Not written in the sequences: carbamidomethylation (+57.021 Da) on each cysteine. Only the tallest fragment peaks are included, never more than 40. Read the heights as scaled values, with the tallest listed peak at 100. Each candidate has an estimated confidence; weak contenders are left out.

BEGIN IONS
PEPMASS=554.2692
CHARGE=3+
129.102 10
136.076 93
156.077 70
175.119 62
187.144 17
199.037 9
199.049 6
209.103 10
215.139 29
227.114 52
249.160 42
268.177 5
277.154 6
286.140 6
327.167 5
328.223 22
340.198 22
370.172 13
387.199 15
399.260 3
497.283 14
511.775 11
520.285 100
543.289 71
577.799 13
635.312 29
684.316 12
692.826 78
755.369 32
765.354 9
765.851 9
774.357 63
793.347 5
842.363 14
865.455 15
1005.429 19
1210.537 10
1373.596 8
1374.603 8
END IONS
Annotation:
| m/z | ion |
|---|---|
| 175.119 | y1 +R |
| 387.199 | y3 +PD |
| 543.289 | y5 +GV |
| 755.369 | y7 +PD |
| 520.285 | y9++ +KR |
| 577.799 | y10++ +D |
| 635.312 | y11++ +D |
| 692.826 | y12++ +D |
| 774.357 | y13++ +Y |
| 277.154 | b2 +IY |
| 370.172 | y3-NH3 |
| 511.775 | y9-NH3++ |
| 684.316 | y12-NH3++ |
| 765.354 | y13-H2O++ |
| 765.851 | y13-NH3++ |
| 249.160 | a2 |
| 497.283 | DKRP internal |
| 136.076 | immonium Y |
Candidate: IYDDDKRPDGVPDR (prob. 99%)
Chemical formula: C70H109N21O26 | Precursor mass error: +0.3 ppm | Intensity explained: 66% | Cleavages seen: 9 of 13 | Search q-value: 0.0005 | Source protein: RCG36811 (rCG_36811, A6JSD6) | Position in protein: 68-81 | Species: Rattus norvegicus | Measured neutral mass: 1659.786 Da | Residues the ladder does not order: K6-R7, P8-D9, G10-V11, P12-D13

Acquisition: Derived from Rattus norvegicus. Recorded for this sample: method: nanoLC-MS/MS, data-dependent acquisition, label-free. The digestion used trypsin.